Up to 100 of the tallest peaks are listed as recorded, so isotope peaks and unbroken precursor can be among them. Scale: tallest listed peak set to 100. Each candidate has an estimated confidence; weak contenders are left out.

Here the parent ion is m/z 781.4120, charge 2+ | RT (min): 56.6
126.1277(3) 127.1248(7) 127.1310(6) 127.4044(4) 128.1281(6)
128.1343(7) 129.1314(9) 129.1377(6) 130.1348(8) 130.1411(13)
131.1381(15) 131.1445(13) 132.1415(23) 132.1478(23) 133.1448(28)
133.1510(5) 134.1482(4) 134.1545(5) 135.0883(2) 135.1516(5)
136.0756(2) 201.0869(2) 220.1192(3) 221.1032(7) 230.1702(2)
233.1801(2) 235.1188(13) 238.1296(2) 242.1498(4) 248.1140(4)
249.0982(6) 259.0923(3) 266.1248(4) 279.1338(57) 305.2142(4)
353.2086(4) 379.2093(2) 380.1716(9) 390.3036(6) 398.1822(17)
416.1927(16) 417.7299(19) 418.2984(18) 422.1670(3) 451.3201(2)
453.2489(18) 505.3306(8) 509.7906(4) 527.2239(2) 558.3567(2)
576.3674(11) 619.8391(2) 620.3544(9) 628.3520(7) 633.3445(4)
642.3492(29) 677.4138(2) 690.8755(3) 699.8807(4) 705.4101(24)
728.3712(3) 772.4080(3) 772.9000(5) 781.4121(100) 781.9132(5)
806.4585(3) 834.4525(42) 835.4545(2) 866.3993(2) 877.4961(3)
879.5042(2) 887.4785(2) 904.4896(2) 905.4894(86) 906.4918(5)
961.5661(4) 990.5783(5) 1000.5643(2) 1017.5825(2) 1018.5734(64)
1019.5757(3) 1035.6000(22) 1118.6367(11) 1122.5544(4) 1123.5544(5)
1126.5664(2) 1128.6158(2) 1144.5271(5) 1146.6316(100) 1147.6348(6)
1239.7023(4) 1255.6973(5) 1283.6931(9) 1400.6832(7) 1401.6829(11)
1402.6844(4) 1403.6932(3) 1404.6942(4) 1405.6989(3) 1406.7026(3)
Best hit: (tmtpro)-ISAEEALQHPY
Confidence: confident
Competing matches: -
Mods: a TMTpro tag on the N-terminus
Formula: C64[13C]7H109N15[15N]2O22
Theoretical neutral mass: 1560.8109 Da
Error: -0.9 ppm
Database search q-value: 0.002
Protein match: Cyclin-dependent kinase 5 (Cdk5, P49615)
Taxon: Mus musculus
Precursor neutral mass: 1560.809 Da
Identified fragments: 126.1277: reporter ion, 127.1248: reporter ion, 127.1310: reporter ion, 128.1281: reporter ion, 128.1343: reporter ion, 129.1314: reporter ion, 129.1377: reporter ion, 130.1348: reporter ion, 130.1411: reporter ion, 131.1381: reporter ion, 131.1445: reporter ion, 132.1415: reporter ion, 132.1478: reporter ion, 133.1448: reporter ion, 133.1510: reporter ion, 134.1482: reporter ion, 134.1545: reporter ion, 135.1516: reporter ion, 136.0756: imm Y, 201.0869: AE internal, 235.1188: HP internal, 238.1296: QH-28 internal, 242.1498: LQ internal, 259.0923: EE internal, 266.1248: QH internal, 279.1338: y2, 305.2142: tag ion, 379.2093: LQH internal, 390.3036: a1, 398.1822: y3-18, 416.1927: y3, 418.2984: b1, 505.3306: b2, 527.2239: y4-17, 558.3567: b3-18, 576.3674: b3, 633.3445: b9-18^2+, 642.3492: b9^2+, 677.4138: a4, 690.8755: b10^2+, 705.4101: b4, 728.3712: y6, 772.4080: precursor-18^2+, 772.9000: precursor-17^2+, 781.4121: precursor^2+, 781.9132: precursor^2+ iso1, 806.4585: a5, 834.4525: b5, 835.4545: b5 iso1, 877.4961: a6, 887.4785: b6-18, 905.4894: b6, 906.4918: b6 iso1, 990.5783: a7, 1000.5643: b7-18, 1018.5734: b7, 1019.5757: b7 iso1, 1118.6367: a8, 1128.6158: b8-18, 1144.5271: y10, 1146.6316: b8, 1147.6348: b8 iso1, 1255.6973: a9, 1283.6931: b9

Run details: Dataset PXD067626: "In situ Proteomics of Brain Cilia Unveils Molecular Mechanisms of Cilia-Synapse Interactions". organism=Mus musculus. The sample: extract: streptavidin-enriched biotinylated proteins; fraction: fraction 3. Protease used: trypsin. Fragment ions were generated by HCD.